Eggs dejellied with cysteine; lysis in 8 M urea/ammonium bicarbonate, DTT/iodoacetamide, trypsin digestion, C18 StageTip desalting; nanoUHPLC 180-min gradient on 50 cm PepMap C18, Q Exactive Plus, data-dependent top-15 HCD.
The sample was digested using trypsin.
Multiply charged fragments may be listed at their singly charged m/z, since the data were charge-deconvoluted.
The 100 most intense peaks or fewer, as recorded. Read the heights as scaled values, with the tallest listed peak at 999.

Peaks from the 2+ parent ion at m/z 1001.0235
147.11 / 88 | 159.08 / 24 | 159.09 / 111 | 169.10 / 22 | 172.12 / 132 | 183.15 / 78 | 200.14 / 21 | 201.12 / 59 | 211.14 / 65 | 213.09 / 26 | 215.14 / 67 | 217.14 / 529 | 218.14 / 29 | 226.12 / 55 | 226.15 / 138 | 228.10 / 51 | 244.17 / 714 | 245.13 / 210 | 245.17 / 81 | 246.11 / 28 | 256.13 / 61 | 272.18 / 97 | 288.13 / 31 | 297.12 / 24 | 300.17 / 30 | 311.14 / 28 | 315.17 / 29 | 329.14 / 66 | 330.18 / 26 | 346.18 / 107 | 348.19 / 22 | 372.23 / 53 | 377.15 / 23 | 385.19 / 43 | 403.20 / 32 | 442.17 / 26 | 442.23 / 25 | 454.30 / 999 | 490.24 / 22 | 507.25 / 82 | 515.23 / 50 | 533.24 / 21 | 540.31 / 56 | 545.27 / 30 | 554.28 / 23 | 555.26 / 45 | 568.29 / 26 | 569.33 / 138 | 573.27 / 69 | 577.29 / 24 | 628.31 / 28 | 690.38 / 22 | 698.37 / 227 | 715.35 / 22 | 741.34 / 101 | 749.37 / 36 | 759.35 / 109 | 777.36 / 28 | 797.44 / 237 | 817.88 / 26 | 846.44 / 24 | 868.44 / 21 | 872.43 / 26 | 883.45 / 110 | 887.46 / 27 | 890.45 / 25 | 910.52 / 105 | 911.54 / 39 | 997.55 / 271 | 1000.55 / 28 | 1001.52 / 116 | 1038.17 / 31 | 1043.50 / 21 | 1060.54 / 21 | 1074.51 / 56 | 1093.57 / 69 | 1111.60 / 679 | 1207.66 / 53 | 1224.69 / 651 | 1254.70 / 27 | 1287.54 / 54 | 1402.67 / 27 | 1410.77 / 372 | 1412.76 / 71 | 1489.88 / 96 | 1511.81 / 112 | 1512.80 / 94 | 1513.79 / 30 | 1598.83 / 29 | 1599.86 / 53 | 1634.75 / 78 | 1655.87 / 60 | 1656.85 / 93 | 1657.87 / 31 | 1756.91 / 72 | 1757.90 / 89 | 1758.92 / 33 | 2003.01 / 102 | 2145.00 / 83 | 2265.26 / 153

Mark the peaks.
147.11 = y1 +K | 244.17 = y2 +P | 454.30 = y4 +PL | 569.33 = y5 +D | 698.37 = y6 +E | 797.44 = y7 +V | 910.52 = y8 +L | 997.55 = y9 +S | 1111.60 = y10 +N | 1224.69 = y11 +L | 1410.77 = y12 +W | 1511.81 = y13 +T | 1598.83 = y14 +S | 1655.87 = y15 +G | 1756.91 = y16 +T | 245.13 = b2 +MI | 346.18 = b3 +T | 403.20 = b4 +G | 490.24 = b5 +S | 777.36 = b7 +TW | 890.45 = b8 +L | 1757.90 = b16 | 226.15 = y2-18 | 1207.66 = y11-17 | 385.19 = b4-18 | 573.27 = b6-18 | 759.35 = b7-18 | 872.43 = b8-18 | 217.14 = a2 | 749.37 = a7 | 159.08 = int TG | 183.15 = int PL-28 | 201.12 = int SL | 211.14 = int PL | 213.09 = int DP | 215.14 = int IT | 228.10 = int TGS-18 | 246.11 = int TGS | 272.18 = int WL-28 | 288.13 = int TW | 300.17 = int WL | 315.17 = int LNS | 159.09 = immonium W | 218.14 = a2 isotope | 245.17 = y2 isotope

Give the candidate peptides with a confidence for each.
MITGSTWLNSLVEDPLPK
Probability: 99%
Next best: n/a

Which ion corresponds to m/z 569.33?
That peak, m/z 569.33, is y5: the last 5 residues (DPLPK), charge 1+.

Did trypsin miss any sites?
None present.

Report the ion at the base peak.
For m/z 454.30, the assignment is y4: the last 4 residues (PLPK), charge 1+.

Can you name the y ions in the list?
y1, y2, y4, y5, y6, y7, y8, y9, y10, y11, y12, y13, y14, y15 and y16.